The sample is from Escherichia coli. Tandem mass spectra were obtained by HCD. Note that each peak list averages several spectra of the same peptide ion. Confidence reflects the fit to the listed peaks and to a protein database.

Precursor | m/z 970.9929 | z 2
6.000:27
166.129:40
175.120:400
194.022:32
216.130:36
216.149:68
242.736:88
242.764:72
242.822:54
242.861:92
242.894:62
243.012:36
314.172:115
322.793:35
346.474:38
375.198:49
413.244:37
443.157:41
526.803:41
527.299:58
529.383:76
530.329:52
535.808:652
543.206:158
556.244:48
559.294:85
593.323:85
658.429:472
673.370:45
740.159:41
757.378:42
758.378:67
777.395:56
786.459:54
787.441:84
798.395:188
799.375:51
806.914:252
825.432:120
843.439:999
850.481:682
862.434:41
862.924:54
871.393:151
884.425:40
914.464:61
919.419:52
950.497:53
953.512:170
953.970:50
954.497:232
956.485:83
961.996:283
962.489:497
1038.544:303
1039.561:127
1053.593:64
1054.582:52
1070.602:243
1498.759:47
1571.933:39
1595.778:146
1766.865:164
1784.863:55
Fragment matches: 175.120 (y1), 375.198 (y3), 673.370 (y6), 786.459 (y7), 1070.602 (y9), 535.808 (y9++), 593.323 (y10++), 758.378 (y14++), 806.914 (y15++), 914.464 (y17++), 871.393 (b9), 1766.865 (b17), 1053.593 (y9-NH3), 526.803 (y9-H2O++), 527.299 (y9-NH3++), 1498.759 (y14-NH3), 1595.778 (y15-NH3), 798.395 (y15-NH3++), 862.434 (y16-NH3++), 961.996 (precursor-H2O++), 962.489 (precursor-NH3++), 314.172 (LAE internal), 543.206 (PGGSED internal), 862.924 (y16-NH3++ M+1), 1054.582 (y9-NH3 M+1)
ID: LSQPGGSEDQRLNALAER (99%)
Mods: none
Molecular formula: C79H133N27O30
Calculated monoisotopic mass: 1939.9712 Da
Share of listed intensity explained: 45%
Order not fixed by the main ion series: S2-Q3, G5-E8, Q10-R11, N13-L15, A16-E17